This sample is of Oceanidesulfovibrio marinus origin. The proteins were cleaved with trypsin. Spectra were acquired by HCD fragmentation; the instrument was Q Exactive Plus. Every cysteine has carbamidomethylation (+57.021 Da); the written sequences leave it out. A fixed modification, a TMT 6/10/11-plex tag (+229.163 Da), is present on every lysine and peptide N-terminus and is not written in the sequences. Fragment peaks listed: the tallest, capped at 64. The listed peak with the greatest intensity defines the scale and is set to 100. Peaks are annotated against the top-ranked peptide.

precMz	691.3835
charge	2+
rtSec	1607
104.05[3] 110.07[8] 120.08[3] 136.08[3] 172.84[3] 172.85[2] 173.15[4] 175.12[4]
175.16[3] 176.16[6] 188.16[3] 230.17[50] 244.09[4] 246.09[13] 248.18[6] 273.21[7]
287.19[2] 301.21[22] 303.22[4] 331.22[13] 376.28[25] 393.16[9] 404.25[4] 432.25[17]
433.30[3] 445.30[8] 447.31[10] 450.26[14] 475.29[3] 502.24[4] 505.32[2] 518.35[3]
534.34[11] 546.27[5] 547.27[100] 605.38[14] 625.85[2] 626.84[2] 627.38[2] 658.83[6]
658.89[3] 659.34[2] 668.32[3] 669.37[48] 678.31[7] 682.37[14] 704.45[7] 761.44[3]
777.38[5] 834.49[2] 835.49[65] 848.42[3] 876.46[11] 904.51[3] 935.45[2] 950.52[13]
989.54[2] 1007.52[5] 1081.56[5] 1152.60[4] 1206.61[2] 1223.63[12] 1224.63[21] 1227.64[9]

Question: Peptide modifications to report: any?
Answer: Yes. What should be reported: deamidation on N3.

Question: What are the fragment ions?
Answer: 376.28 (y1); 447.31 (y2); 534.34 (y3); 605.38 (y4); 704.45 (y5); 835.49 (y6); 950.52 (y7); 1081.56 (y8); 301.21 (b1); 432.25 (b2); 547.27 (b3); 678.31 (b4); 777.38 (b5); 848.42 (b6); 935.45 (b7); 273.21 (a1); 404.25 (a2); 104.05 (M immonium); 230.17 (whole tag)

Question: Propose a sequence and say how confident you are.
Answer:
1. AMN(deam)MVASAK (prob. 0.99)

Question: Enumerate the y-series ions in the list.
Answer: y1, y2, y3, y4, y5, y6, y7 and y8.

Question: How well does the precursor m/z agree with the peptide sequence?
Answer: Since the calculated m/z is 691.3828, the error works out to +1.0 ppm.